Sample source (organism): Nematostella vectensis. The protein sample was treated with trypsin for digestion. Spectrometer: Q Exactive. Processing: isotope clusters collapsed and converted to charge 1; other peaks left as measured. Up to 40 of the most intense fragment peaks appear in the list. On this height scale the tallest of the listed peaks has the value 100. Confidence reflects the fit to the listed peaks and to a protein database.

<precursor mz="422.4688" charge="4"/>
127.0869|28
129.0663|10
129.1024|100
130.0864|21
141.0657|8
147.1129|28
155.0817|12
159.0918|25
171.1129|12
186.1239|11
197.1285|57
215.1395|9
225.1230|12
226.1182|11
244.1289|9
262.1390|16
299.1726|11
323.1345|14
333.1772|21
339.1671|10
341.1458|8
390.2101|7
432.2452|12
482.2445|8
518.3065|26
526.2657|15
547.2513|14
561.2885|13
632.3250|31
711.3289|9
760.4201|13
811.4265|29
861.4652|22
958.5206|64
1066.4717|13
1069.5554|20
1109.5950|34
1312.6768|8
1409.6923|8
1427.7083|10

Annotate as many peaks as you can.
y1 +K = 147.11 | y2 +D = 262.14 | y3 +A = 333.18 | y4 +V = 432.25 | y5 +E = 561.29 | y6 +A = 632.33 | y7 +K = 760.42 | y8 +T = 861.47 | y9 +P = 958.52 | y13+++ = 482.24 | y14++++ +L = 390.21 | y1-H2O = 129.10 | y1-NH3 = 130.09 | y2-H2O = 244.13 | y10-H2O = 1069.56 | y12-H2O = 1312.68 | y13-NH3 = 1427.71 | b2-H2O = 225.12 | b3-H2O = 339.17 | b6-H2O = 711.33 | a2 = 215.14 | internal VA = 171.11

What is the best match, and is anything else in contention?
ELNDKEPTKAEVADK
Est. probability: 99%
Competing matches: -